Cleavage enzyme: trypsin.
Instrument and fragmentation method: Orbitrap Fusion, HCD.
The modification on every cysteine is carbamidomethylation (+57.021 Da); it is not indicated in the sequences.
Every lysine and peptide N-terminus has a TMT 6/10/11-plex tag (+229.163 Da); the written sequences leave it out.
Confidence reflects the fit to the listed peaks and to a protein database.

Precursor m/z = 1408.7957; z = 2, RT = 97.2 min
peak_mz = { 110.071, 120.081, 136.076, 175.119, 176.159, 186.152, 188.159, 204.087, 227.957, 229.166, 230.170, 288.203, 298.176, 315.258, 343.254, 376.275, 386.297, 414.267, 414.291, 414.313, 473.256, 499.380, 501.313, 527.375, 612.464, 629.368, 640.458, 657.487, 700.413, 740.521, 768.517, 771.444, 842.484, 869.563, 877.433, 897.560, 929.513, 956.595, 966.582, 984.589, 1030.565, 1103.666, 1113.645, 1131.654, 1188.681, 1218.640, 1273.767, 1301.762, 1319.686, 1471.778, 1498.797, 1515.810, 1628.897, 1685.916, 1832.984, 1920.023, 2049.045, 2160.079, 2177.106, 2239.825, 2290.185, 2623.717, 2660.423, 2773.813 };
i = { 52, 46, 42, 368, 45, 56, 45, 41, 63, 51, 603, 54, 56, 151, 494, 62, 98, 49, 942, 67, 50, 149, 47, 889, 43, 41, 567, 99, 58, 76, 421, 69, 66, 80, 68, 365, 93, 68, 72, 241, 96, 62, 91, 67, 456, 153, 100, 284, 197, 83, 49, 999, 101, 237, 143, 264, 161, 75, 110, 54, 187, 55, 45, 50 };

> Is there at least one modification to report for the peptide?
No, there is none to report.

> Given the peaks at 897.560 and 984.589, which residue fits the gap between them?
The spacing of 87.029 matches serine (S), whose residue mass is 87.032.

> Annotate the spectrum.
175.119 [y1 +R]; 288.203 [y2 +L]; 501.313 [y4 +NV]; 629.368 [y5 +Q]; 700.413 [y6 +A]; 771.444 [y7 +A]; 842.484 [y8 +A]; 929.513 [y9 +S]; 1030.565 [y10 +T]; 1218.640 [y12 +ST]; 1319.686 [y13 +T]; 1515.810 [y15 +PV]; 1628.897 [y16 +L]; 1685.916 [y17 +G]; 1832.984 [y18 +F]; 1920.023 [y19 +S]; 2049.045 [y20 +E]; 2177.106 [y21 +Q]; 2290.185 [y22 +L]; 343.254 [b1 +L]; 414.291 [b2 +A]; 527.375 [b3 +I]; 640.458 [b4 +L]; 768.517 [b5 +Q]; 897.560 [b6 +E]; 984.589 [b7 +S]; 1131.654 [b8 +F]; 1188.681 [b9 +G]; 1301.762 [b10 +L]; 1498.797 [y15-NH3]; 2160.079 [y21-NH3]; 966.582 [b7-H2O]; 1113.645 [b8-H2O]; 315.258 [a1]; 386.297 [a2]; 499.380 [a3]; 612.464 [a4]; 740.521 [a5]; 869.563 [a6]; 956.595 [a7]; 1103.666 [a8]; 1273.767 [a10]; 298.176 [internal PVT]; 120.081 [imm(F)]; 230.170 [whole tag]

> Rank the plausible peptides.
LAILQESFGLPVTSTTSAAAQNVLR, secure, 99%

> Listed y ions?
y1, y2, y4, y5, y6, y7, y8, y9, y10, y12, y13, y15, y16, y17, y18, y19, y20, y21 and y22.

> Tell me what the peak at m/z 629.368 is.
That's y5 at m/z 629.368, in other words the last 5 residues (QNVLR), charge 1+.